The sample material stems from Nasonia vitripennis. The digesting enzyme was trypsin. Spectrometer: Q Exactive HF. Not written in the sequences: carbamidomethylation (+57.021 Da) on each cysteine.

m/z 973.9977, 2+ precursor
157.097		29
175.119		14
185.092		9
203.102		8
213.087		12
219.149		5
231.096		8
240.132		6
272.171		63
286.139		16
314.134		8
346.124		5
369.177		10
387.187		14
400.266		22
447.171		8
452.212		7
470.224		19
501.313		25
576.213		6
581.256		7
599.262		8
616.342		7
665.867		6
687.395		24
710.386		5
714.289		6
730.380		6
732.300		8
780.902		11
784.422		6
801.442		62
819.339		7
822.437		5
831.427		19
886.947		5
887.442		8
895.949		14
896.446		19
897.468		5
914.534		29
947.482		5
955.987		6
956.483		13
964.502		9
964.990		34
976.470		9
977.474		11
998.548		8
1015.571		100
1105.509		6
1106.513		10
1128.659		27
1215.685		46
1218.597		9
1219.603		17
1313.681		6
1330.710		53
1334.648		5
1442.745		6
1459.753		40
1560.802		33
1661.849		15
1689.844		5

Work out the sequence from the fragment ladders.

Converting the precursor at m/z 973.9977 (2+) to neutral mass gives 1945.981 Da.

y ladder, read from the C-terminal end, beginning with water plus a proton (19.018):
y1 175.119: +156.101 = R
y2 272.171: +97.052 = P
y3 400.266: +128.095 = K
y4 501.313: +101.047 = T
y5 687.395: +186.082 = W
y6 801.442: +114.047 = N
y8 1015.571: +214.129 = a gap consistent with L/I + T
y9 1128.659: +113.088 = L/I
y10 1215.685: +87.026 = S
y11 1330.710: +115.025 = D
y12 1459.753: +129.043 = E
y13 1560.802: +101.049 = T
y14 1661.849: +101.047 = T
MH+ minus the last y ion: 285.14 = a gap consistent with E + R, or V + W

Take a proton (1.007) as the start and read the b series from the N-terminus:
b ion 157.097: +156.090 = a gap consistent with R, or G + V
b ion 286.139: +129.042 = E
b ion 387.187: +101.048 = T
b ion 732.300: +345.113 = an unassigned stretch
b ion 819.339: +87.039 = S

Reading, N- to C-terminus: (156.090 Da)ETTEDSL(214.129 Da)NWTKPR (unresolved stretches are given as masses). Each L may be isoleucine.

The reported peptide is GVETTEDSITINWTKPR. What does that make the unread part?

The gap of 156.090 is GV, calculated 156.090.
The gap of 214.129 is TI, calculated 214.132.
Its calculated mass is 1945.975 Da, and the precursor gives 1945.981.

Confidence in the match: high
Annotation:
b_2	157.097
y_1	175.119
TT-H2O internal	185.092
TT internal	203.102
ET-H2O internal	213.087
ET internal	231.096
y_2	272.171
b_3	286.139
TED internal	346.124
b_4-H2O	369.177
b_4	387.187
y_3	400.266
TTED internal	447.171
b_5-H2O	470.224
y_4	501.313
b_6-H2O	599.262
y_5	687.395
b_7-H2O	714.289
y_12^2	730.380
b_7	732.300
y_13^2	780.902
y_6	801.442
b_8	819.339
y_14^2	831.427
b_16^2	886.947
y_15-NH3^2	887.442
y_15^2	895.949
y_15^2 13C	896.446
precursor-H2O^2	964.990
y_8-NH3	998.548
y_8	1015.571
y_9	1128.659
y_10	1215.685
y_11-NH3	1313.681
y_11	1330.710
y_12	1459.753
y_13	1560.802
y_14	1661.849